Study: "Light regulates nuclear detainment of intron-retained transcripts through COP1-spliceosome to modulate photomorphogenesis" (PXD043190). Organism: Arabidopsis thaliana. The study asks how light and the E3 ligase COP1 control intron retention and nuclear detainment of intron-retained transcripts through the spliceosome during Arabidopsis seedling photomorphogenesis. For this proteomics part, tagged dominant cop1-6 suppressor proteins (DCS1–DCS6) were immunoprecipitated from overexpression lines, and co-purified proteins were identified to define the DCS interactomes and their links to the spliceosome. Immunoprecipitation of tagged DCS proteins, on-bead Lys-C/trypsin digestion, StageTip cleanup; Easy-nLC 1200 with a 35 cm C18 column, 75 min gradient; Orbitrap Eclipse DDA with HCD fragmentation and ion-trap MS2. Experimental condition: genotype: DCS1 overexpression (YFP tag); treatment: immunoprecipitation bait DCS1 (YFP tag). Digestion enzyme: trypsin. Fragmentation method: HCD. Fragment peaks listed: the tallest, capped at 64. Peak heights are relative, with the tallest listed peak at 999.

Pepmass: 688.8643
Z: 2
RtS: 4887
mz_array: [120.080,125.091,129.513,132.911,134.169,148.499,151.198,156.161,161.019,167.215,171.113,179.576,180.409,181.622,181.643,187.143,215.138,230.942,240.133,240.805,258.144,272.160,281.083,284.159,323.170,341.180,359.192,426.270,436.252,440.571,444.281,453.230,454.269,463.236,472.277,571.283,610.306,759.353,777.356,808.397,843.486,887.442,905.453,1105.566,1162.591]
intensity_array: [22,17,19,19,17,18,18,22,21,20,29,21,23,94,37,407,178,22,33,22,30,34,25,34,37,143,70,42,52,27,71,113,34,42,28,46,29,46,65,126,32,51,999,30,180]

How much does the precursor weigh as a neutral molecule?
1375.714 Da, which is the difference m/z − 1.00728 multiplied by 2.

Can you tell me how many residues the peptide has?
Number of residues: 13.

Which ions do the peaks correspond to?
  120.08 F immonium
  171.11 int(LG)
  187.14 a2
  215.14 b2
  240.13 int(LGS-H2O)
  258.14 int(LGS)
  272.16 b3
  341.18 b4-H2O
  359.19 b4
  444.28 a5
  453.23 y8++
  454.27 b5-H2O
  463.24 y4
  472.28 b5
  571.28 int(PPTFQ)
  610.31 y5
  808.40 y7
  887.44 y8-H2O
  905.45 y8
  1105.57 y10
  1162.59 y11

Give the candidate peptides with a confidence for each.
TLGSLPPTFQGMK 99%

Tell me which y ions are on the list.
y4, y5, y7, y8, y10 and y11.

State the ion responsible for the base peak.
The annotation at m/z 905.453 is y8, which stands for the last 8 residues (PPTFQGMK), charge 1+.